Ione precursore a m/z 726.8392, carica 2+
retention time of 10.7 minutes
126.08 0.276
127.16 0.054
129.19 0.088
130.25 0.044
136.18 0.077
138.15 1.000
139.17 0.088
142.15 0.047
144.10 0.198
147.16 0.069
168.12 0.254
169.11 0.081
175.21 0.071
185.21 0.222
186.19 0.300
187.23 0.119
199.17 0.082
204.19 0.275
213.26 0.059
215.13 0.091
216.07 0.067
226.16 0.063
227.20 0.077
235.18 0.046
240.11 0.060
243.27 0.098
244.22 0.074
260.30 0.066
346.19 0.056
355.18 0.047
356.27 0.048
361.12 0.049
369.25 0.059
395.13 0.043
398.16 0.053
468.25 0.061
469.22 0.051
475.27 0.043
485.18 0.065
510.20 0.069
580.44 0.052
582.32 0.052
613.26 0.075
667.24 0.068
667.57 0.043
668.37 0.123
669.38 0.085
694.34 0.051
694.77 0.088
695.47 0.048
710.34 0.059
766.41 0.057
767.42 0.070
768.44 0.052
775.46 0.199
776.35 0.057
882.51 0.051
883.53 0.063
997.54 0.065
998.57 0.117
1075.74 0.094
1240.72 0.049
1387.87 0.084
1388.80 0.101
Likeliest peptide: LTNQDDVSANGYR
Conf.: probable
Modified residues: none; Elemental formula: C59H93N19O24; Share of listed intensity explained: 7%; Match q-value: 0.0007; Taxon: Apis mellifera; Measured neutral mass: 1451.664 Da; Order not fixed by the main ion series: L1-T2, N3-D6, A9-N10, G11-Y12
Annotation:
ion	m/z
y1	175.21
y3	395.13
y5	580.44
y6	667.24
y7	766.41
b2	215.13
immonium Y	136.18

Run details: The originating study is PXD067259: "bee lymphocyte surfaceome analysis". Derived from Apis mellifera. Sample details: material: hemocytes; extract: cell-surface tryptic shaving peptides. The protein sample was treated with trypsin for digestion. Spectra were acquired by HCD fragmentation; the instrument was Orbitrap Exploris 240. Fragment tolerance: 0.5 m/z.